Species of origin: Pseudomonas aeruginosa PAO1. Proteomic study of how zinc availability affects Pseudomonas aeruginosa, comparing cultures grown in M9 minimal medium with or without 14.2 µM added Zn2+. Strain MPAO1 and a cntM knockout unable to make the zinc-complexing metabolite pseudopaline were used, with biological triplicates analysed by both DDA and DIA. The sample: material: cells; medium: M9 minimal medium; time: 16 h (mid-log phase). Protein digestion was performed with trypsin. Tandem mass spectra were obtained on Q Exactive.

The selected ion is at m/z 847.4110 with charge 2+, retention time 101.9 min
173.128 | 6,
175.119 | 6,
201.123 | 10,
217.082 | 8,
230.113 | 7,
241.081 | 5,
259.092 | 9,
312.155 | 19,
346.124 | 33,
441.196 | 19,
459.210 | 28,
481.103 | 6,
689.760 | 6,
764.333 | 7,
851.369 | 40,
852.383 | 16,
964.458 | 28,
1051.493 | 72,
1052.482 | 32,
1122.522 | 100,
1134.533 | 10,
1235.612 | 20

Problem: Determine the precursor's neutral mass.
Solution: It comes to 1692.807 Da, via (m/z − 1.00728) × 2.

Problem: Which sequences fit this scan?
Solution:
#1 LSEEIASLSTEETER (confidence 0.99)

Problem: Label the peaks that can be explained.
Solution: a2 = 173.128 | y1 = 175.119 | b2 = 201.123 | internal-SE = 217.082 | internal-EE-18 = 241.081 | internal-EE = 259.092 | b3-18 = 312.155 | internal-SEE = 346.124 | b4-18 = 441.196 | b4 = 459.210 | y6 = 764.333 | y7 = 851.369 | y8 = 964.458 | y9 = 1051.493 | y10 = 1122.522 | y11 = 1235.612